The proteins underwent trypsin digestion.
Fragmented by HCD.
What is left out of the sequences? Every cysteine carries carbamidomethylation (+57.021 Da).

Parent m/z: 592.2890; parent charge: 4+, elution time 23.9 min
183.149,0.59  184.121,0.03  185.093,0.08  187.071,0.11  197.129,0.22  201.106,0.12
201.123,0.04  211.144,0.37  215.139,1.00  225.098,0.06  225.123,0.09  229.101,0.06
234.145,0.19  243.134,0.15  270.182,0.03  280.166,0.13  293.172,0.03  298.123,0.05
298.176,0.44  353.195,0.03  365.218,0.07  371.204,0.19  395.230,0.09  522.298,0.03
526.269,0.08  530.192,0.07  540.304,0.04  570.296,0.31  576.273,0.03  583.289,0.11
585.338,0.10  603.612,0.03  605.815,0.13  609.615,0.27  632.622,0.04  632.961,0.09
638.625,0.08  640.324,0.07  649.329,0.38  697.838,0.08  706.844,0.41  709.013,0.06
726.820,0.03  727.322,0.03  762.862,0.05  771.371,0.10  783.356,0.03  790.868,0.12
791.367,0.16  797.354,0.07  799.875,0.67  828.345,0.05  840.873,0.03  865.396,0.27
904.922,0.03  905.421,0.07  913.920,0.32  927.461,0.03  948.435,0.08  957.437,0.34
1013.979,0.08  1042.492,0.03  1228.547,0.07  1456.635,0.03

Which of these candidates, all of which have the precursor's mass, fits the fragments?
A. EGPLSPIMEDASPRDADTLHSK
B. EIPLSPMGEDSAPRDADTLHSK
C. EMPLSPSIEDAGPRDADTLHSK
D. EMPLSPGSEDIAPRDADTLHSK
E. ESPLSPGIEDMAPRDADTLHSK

B.

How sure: 99%
Fragment annotation:
y2+: 234.145
y3+: 371.204
y5+: 585.338
y5++: 293.172
y10++: 570.296
y11++: 605.815
y12++: 649.329
y13++: 706.844
y14++: 771.371
y15++: 799.875
y16++: 865.396
y17++: 913.920
y17+++: 609.615
y18++: 957.437
y18+++: 638.625
y19++: 1013.979
b2+: 243.134
b5+: 540.304
y3-H2O+: 353.195
y12-H2O++: 640.324
y13-H2O++: 697.838
y15-H2O++: 790.868
y15-NH3++: 791.367
y17-H2O++: 904.922
y18-H2O++: 948.435
b2-H2O+: 225.123
b5-H2O+: 522.298
a2+: 215.139
internal IP-CO: 183.149
internal SP: 185.093
internal GE: 187.071
internal PM-CO: 201.106
internal LS: 201.123
internal IP: 211.144
internal HS: 225.098
internal PM: 229.101
internal PLS-H2O: 280.166
internal PLS: 298.176
internal PLSP: 395.230
internal PLSPM: 526.269
internal PMGED: 530.192
internal PLSPMG: 583.289